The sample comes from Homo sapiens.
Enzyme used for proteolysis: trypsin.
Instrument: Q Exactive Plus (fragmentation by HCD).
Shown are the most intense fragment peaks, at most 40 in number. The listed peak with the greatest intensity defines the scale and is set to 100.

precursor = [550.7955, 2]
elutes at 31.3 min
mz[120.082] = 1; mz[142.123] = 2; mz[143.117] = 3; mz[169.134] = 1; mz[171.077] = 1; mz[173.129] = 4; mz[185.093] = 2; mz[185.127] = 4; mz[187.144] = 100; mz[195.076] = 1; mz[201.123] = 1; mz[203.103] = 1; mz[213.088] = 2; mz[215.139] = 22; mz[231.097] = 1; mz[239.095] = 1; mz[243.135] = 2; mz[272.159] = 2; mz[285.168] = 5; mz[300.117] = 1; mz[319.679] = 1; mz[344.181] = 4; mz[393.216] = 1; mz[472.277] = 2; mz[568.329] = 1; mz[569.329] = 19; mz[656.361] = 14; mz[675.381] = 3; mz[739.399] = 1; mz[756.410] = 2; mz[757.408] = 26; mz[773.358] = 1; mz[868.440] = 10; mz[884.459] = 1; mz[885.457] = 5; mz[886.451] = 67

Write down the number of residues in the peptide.
A total of 10 residues.

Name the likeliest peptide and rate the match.
- TIETSPSLSR[Label:13C(6)15N(4)] - almost certain

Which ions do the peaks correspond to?
a2 = 187.144 | y8 = 886.451 | y7 = 757.408 | b2 = 215.139 | y5 = 569.329 | y6 = 656.361 | y8-H2O = 868.440 | y5++ = 285.168 | int(SL-CO) = 173.129 | b3 = 344.181 | y1 = 185.127 | int(SP) = 185.093 | int(ET-H2O) = 213.088 | y2 = 272.159 | y4 = 472.277 | int(IE) = 243.135 | int(ET) = 231.097 | y6-H2O++ = 319.679 | y7-H2O = 739.399 | int(ET-CO) = 203.103 | int(SL) = 201.123

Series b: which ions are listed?
b2 and b3.

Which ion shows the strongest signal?
The ion at m/z 187.144 is a2, corresponding to the first 2 residues (TI), charge 1+, minus CO.

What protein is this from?
Fanconi anemia group I protein (FANCI, Q9NVI1), residues 403 to 412.